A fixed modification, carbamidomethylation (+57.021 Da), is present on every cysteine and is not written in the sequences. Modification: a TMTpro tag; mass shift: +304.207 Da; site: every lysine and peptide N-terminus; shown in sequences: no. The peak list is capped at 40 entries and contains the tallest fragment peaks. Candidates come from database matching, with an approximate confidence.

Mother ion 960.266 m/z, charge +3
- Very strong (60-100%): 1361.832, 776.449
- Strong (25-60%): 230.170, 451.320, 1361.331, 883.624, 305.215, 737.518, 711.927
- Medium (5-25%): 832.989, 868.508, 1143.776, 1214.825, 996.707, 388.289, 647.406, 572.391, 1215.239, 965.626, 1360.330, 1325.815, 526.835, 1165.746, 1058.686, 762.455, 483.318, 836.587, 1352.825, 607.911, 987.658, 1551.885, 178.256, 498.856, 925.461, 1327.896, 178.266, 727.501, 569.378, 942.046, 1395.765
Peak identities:
y1 +K	451.320
y2 +K	883.624
y3 +L	996.707
y3^2	498.856
y4 +F	1143.776
y4^2	572.391
y5^2 +A	607.911
y6 +I	1327.896
b1 +K	737.518
b2 +V	836.587
b3 +E	965.626
b3^2	483.318
b4^2 +S	526.835
b5 +L	1165.746
b6^2 +Q	647.406
b7^2 +E	711.927
b8 +E	1551.885
b8^2	776.449
b9^2 +I	832.989
b10^2 +A	868.508
b11^2 +F	942.046
tag ion	305.215
Ranking:
  KVESLQEEIAFLKK, 99%
Molecular formula: C108[13C]28H228N22[15N]8O35
Calculated mass: 2877.7686 Da
Explained intensity: 57%
Backbone bonds with an ion: 13 of 13
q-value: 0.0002
From protein: Vimentin (Vim, P20152)
Protein positions: 223-236
Order taken from the database: none

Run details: Sample source (organism): Mus musculus. Protease for the digest: trypsin. Acquisition: HCD on Orbitrap Fusion Lumos.